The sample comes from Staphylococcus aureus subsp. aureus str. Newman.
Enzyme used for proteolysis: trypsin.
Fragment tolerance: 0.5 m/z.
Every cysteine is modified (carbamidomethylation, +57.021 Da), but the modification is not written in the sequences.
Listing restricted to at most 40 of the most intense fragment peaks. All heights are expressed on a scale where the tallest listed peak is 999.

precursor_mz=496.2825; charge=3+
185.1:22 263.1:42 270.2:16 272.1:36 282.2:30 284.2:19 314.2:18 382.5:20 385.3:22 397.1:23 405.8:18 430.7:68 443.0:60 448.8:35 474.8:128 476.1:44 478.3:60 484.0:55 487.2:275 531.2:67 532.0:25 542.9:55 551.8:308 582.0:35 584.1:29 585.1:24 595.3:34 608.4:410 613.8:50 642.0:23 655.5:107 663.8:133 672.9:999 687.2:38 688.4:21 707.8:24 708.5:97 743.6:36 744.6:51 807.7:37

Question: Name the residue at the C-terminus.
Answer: The residue is lysine (K).

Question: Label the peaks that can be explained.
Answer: b3 272.1, y2 284.2, y6 2+ 382.5, b4 385.3, y7 2+ 430.7, y8 2+ 487.2, y4-H2O 531.2, y9 2+ 551.8, y10 2+ 608.4, y11-H2O 2+ 663.8, y11 2+ 672.9, y12 2+ 708.5

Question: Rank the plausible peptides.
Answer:
1. AAELELPLTK[+8.0142]EEK[+8.0142] (confidence 99%)

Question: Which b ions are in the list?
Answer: b3 and b4.

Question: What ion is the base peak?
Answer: The peak at m/z 672.9 comes from y11 2+, that is, the last 11 residues (ELELPLTKEEK), charge 2+.

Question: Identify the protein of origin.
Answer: Peptide deformylase (def, P68826), residues 19 to 31; number of other genes with the same peptide: 2.

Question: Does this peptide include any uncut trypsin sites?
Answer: The peptide contains none.